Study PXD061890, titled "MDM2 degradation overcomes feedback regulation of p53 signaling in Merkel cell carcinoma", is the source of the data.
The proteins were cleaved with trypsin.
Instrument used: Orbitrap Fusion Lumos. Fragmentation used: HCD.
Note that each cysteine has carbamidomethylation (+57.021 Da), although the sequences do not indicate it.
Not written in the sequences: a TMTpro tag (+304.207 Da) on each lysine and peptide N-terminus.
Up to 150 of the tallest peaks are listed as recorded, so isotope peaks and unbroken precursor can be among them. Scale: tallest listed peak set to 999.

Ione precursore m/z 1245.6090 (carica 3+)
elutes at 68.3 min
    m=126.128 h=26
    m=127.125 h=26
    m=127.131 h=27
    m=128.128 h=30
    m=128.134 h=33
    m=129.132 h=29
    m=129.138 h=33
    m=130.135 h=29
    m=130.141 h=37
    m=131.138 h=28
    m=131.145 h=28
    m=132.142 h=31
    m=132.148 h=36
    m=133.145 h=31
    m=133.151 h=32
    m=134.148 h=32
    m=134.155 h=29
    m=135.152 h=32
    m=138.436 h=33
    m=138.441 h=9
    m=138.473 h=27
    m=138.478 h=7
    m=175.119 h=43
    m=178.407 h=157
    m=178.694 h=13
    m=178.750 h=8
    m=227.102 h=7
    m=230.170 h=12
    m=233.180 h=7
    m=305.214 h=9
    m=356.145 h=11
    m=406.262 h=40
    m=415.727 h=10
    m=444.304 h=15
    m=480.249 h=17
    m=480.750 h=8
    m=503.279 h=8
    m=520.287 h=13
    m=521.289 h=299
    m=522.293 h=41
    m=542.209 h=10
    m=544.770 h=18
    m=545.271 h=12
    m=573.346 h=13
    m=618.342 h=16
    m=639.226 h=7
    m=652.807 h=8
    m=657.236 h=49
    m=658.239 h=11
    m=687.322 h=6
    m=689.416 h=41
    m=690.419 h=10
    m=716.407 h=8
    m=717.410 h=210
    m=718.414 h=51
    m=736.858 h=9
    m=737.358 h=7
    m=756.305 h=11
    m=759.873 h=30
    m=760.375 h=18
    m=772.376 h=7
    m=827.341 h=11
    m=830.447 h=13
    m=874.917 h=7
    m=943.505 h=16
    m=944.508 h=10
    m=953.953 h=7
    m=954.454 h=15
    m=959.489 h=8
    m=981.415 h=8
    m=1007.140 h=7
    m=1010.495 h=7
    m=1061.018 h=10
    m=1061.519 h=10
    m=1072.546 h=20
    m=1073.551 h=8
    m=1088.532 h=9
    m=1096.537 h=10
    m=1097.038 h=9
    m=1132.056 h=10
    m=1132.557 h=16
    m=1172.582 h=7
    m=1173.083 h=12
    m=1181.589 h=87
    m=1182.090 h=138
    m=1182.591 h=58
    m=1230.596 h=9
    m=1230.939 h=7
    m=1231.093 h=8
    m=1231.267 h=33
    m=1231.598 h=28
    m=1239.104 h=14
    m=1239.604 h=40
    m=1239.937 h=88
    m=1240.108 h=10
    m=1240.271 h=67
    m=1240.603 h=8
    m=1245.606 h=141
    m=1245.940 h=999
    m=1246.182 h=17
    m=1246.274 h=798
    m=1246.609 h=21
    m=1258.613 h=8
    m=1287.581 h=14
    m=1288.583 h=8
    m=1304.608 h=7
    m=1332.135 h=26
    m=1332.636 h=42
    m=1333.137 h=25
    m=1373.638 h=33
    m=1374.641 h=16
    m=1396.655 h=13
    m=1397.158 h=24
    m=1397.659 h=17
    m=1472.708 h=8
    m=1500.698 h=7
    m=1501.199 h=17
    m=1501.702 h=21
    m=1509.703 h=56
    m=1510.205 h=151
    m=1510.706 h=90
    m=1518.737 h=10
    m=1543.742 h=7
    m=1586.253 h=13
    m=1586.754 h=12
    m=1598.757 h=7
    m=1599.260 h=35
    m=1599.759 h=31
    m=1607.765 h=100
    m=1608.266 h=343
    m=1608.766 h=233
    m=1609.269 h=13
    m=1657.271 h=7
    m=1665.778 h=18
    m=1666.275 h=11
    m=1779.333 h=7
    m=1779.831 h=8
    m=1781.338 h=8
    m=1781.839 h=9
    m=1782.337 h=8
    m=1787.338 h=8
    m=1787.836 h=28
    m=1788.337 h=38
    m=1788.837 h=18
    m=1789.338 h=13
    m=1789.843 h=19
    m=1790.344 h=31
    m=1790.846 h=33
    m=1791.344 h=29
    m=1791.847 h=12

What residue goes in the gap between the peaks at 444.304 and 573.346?
A residue mass of 129.043, that of glutamate (E), matches the observed gap of 129.042.

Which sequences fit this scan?
TDPVPEEGEDVAATISATETLSEEEQEELRR [firm, 99%]

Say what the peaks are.
| m/z | ion |
|---|---|
| 126.128 | reporter ion |
| 127.125 | reporter ion |
| 127.131 | reporter ion |
| 128.128 | reporter ion |
| 128.134 | reporter ion |
| 129.132 | reporter ion |
| 129.138 | reporter ion |
| 130.135 | reporter ion |
| 130.141 | reporter ion |
| 131.138 | reporter ion |
| 131.145 | reporter ion |
| 132.142 | reporter ion |
| 132.148 | reporter ion |
| 133.145 | reporter ion |
| 133.151 | reporter ion |
| 134.148 | reporter ion |
| 134.155 | reporter ion |
| 135.152 | reporter ion |
| 175.119 | y1 |
| 227.102 | PE internal |
| 305.214 | intact tag |
| 356.145 | PEE internal |
| 406.262 | b1 |
| 415.727 | y6++ |
| 444.304 | y3 |
| 480.249 | y7++ |
| 480.750 | y7++ isotope |
| 503.279 | b2-H2O |
| 521.289 | b2 |
| 522.293 | b2 isotope |
| 542.209 | PEEGE internal |
| 544.770 | y8++ |
| 545.271 | y8++ isotope |
| 573.346 | y4 |
| 618.342 | b3 |
| 652.807 | y10++ |
| 657.236 | PEEGED internal |
| 658.239 | PEEGED internal isotope |
| 689.416 | a4 |
| 690.419 | a4 isotope |
| 717.410 | b4 |
| 718.414 | b4 isotope |
| 759.873 | y12++ |
| 760.375 | y12++ isotope |
| 830.447 | y6 |
| 874.917 | y14++ |
| 943.505 | b6 |
| 944.508 | b6 isotope |
| 953.953 | y16++ |
| 954.454 | y16++ isotope |
| 959.489 | y7 |
| 1010.495 | y17++ |
| 1061.018 | y18++ |
| 1061.519 | y18++ isotope |
| 1072.546 | b7 |
| 1073.551 | b7 isotope |
| 1088.532 | y8 |
| 1096.537 | y19++ |
| 1097.038 | y19++ isotope |
| 1132.056 | y20++ |
| 1132.557 | y20++ isotope |
| 1172.582 | y21-H2O++ |
| 1173.083 | y21-NH3++ |
| 1181.589 | y21++ |
| 1182.090 | y21++ isotope |
| 1182.591 | y21++ 2nd isotope |
| 1230.596 | y22-NH3++ |
| 1231.093 | y22-NH3++ isotope |
| 1239.104 | y22++ |
| 1239.604 | precursor-H2O+++ |
| 1239.937 | precursor-H2O+++ isotope |
| 1240.271 | precursor-H2O+++ 2nd isotope |
| 1240.603 | precursor-H2O+++ 3rd isotope |
| 1245.606 | precursor+++ |
| 1258.613 | b9 |
| 1287.581 | y10-NH3 |
| 1288.583 | y10-NH3 isotope |
| 1304.608 | y10 |
| 1332.135 | y24++ |
| 1332.636 | y24++ isotope |
| 1333.137 | y24++ 2nd isotope |
| 1373.638 | b10 |
| 1374.641 | b10 isotope |
| 1396.655 | y25++ |
| 1397.158 | y25++ isotope |
| 1397.659 | y25++ 2nd isotope |
| 1472.708 | b11 |
| 1500.698 | y27-H2O++ |
| 1501.199 | y27-NH3++ |
| 1501.702 | y27-NH3++ isotope |
| 1509.703 | y27++ |
| 1510.205 | y27++ isotope |
| 1510.706 | y27++ 2nd isotope |
| 1518.737 | y12 |
| 1543.742 | b12 |
| 1598.757 | y29-H2O++ |
| 1599.260 | y29-NH3++ |
| 1599.759 | y29-NH3++ isotope |
| 1607.765 | y29++ |
| 1608.266 | y29++ isotope |
| 1608.766 | y29++ 2nd isotope |
| 1609.269 | y29++ 3rd isotope |